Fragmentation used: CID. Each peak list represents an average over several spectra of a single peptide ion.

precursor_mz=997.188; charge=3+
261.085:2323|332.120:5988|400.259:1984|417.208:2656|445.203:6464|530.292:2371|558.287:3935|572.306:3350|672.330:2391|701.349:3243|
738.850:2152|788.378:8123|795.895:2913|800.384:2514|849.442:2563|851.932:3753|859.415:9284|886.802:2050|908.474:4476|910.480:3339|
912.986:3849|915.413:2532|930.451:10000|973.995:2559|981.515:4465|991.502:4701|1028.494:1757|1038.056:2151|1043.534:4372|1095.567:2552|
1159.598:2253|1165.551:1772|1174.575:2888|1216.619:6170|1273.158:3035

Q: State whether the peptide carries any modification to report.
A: Modifications to report: none.

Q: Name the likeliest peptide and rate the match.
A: MEALLNQDIHPVDILLMLAASEGDRPK - 99%

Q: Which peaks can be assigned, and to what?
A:
- 400.26: y_3
- 572.31: y_5
- 701.35: y_6
- 788.38: y_7
- 859.42: y_8
- 930.45: y_9
- 1043.53: y_10
- 1174.58: y_11
- 912.99: y_17 2+
- 981.52: y_18 2+
- 1038.06: y_19 2+
- 1095.57: y_20 2+
- 1159.60: y_21 2+
- 1216.62: y_22 2+
- 1273.16: y_23 2+
- 886.80: y_24 3+
- 910.48: y_25 3+
- 261.09: b_2
- 332.12: b_3
- 445.20: b_4
- 558.29: b_5
- 672.33: b_6
- 800.38: b_7
- 915.41: b_8
- 1028.49: b_9
- 1165.55: b_10
- 738.85: b_13 2+
- 851.93: b_15 2+
- 908.47: b_16 2+
- 974.00: b_17 2+
- 417.21: a_4
- 530.29: a_5
- 991.50: precursor-NH3 3+